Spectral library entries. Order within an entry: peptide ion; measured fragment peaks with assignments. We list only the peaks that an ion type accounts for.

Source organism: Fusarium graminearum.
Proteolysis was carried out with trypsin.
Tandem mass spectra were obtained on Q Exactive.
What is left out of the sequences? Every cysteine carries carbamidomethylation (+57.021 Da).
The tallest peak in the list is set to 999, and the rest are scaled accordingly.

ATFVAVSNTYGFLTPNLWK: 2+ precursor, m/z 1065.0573
171.113 / 53 internal-VA
212.103 / 106 internal-PN
219.149 / 105 internal-FV-CO
221.129 / 33 internal-TF-CO
247.145 / 85 internal-FV
249.124 / 69 internal-TF
302.150 / 448 b3-H2O
318.182 / 114 internal-FVA
320.161 / 171 b3
325.188 / 212 internal-PNL
333.193 / 159 y2
348.192 / 43 internal-TFV
401.219 / 112 b4-H2O
417.252 / 37 internal-FVAV
419.230 / 270 b4
426.234 / 60 internal-LTPN
462.273 / 94 a5
472.256 / 177 b5-H2O
490.266 / 262 b5
511.269 / 66 internal-PNLW
560.322 / 48 y4
571.327 / 86 b6-H2O
589.338 / 69 b6
640.349 / 70 y5-NH3
657.373 / 999 y5
758.420 / 291 y6
871.509 / 126 y7
1018.577 / 76 y8
1075.594 / 241 y9
1238.658 / 146 y10
1339.705 / 94 y11
1436.715 / 33 y12-NH3
1453.757 / 101 y12
1522.771 / 48 y13-H2O
1523.760 / 106 y13-NH3
1540.782 / 295 y13
1622.840 / 35 y14-NH3
1639.853 / 128 y14
1710.890 / 99 y15
Probability: 99%